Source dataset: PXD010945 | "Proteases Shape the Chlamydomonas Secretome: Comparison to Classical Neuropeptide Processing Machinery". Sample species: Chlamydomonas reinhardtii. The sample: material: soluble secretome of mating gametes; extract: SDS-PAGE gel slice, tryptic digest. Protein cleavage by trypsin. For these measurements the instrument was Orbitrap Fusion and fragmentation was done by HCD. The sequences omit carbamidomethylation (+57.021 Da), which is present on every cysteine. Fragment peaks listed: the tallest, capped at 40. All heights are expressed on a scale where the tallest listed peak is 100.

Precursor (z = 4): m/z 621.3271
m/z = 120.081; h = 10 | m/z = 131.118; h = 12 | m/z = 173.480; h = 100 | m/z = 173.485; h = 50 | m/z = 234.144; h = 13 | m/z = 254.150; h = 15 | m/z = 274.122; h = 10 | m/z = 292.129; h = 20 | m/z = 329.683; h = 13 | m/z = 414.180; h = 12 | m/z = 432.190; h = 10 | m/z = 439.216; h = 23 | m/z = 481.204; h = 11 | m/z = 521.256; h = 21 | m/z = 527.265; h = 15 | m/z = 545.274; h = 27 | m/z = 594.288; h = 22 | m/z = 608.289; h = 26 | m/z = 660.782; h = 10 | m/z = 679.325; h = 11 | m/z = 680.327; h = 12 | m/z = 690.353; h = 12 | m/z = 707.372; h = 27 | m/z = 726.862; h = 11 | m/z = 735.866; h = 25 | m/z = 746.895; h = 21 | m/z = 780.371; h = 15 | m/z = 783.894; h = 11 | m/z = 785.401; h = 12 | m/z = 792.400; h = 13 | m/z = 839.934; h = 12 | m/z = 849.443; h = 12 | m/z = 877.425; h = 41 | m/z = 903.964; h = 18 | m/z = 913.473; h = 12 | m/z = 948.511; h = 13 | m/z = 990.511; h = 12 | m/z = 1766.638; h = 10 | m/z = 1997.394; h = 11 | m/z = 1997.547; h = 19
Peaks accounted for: 234.144 [y_2] | 274.122 [b_2] | 414.180 [b_4-H2O] | 432.190 [b_4] | 439.216 [y_9++] | 481.204 [int. LDDH] | 521.256 [y_5] | 527.265 [b_5-H2O] | 545.274 [b_5] | 608.289 [y_6] | 679.325 [y_7] | 690.353 [b_12++] | 746.895 [b_13++] | 780.371 [y_8] | 792.400 [y_15++] | 839.934 [y_16-H2O++] | 877.425 [y_9] | 903.964 [y_17-H2O++] | 990.511 [y_10]
Likeliest peptide: ICASILQLLDDHLIPTASTGESK - 99%
Modified residues: only the fixed ones
Elemental formula: C107H180N28O37S
Calculated monoisotopic mass: 2481.2785 Da
Explained intensity: 43%
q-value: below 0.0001
Organism: Chlamydomonas reinhardtii
Measured neutral mass: 2481.279 Da
Residues whose order the peaks leave open: I1-C2, A3-S4, L6-L8, L9-H12, T19-E21, S22-K23